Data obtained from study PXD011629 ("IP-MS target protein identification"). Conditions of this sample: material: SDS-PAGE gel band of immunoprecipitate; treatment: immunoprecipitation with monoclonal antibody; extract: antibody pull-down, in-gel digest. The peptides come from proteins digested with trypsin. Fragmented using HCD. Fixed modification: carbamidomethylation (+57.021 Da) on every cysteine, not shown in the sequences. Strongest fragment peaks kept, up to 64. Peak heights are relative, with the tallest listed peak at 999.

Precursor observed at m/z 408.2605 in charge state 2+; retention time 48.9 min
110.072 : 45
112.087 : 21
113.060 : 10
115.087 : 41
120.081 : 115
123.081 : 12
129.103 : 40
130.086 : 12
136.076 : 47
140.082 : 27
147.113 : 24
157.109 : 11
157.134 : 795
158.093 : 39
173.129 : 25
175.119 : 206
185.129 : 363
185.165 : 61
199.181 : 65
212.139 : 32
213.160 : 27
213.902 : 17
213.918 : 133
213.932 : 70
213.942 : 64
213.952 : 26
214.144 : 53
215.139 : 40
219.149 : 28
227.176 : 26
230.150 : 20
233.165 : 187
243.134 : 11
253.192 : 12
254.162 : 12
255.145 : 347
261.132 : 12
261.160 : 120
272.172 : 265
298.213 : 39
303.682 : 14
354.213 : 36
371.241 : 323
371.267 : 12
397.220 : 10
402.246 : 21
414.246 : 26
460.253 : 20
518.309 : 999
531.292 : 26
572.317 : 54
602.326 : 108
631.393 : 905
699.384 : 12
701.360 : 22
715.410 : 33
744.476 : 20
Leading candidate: AILFVPR 50%; or ALLFVPR 50%
Neutral mass: 814.506 Da
Peak identities (best match): {"Imm-R-NH3": 112.087, "Imm-F": 120.081, "y1-H2O": 157.109, "a2": 157.134, "y1-NH3": 158.093, "y1": 175.119, "b2": 185.129, "internal IL-CO": 199.181, "internal IL": 227.176, "internal LF-CO": 233.165, "y2-H2O": 254.162, "y2-NH3": 255.145, "internal LF": 261.160, "y2": 272.172, "b3": 298.213, "y3-NH3": 354.213, "y3": 371.241, "y4": 518.309, "y5": 631.393, "y6": 744.476}